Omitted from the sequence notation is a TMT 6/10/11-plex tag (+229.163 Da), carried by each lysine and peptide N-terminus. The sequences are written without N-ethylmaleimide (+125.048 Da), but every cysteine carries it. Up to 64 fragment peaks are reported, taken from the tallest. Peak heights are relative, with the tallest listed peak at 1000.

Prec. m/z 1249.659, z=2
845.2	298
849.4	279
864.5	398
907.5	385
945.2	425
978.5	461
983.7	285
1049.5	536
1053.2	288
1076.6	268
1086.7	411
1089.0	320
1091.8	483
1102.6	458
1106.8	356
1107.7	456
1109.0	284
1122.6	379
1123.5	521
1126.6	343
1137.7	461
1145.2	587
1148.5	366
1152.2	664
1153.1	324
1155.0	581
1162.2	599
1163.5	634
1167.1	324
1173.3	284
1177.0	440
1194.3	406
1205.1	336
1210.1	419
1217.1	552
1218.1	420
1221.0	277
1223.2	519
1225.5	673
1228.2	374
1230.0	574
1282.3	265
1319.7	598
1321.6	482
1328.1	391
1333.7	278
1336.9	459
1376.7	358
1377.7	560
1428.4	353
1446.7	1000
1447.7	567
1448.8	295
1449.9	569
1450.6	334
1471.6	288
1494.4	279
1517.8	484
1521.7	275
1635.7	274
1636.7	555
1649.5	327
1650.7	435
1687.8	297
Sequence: FSWAQGTDTILADEMGLGK (probable)
Formula: C106[13C]8H178N24[15N]2O34S; Cleavages seen: 5 of 18; Neutral mass: 2497.303 Da
Explained peaks:
1449.9	b11
1049.5	y8
978.5	y7
1122.6	b8
1376.7	y11
849.4	b5
1635.7	b13

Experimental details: The specimen is from Mus musculus. Digestion enzyme: trypsin. Recorded with CID fragmentation (instrument: LTQ Orbitrap Velos). Fragment masses are of low resolution, good to about 0.5 m/z.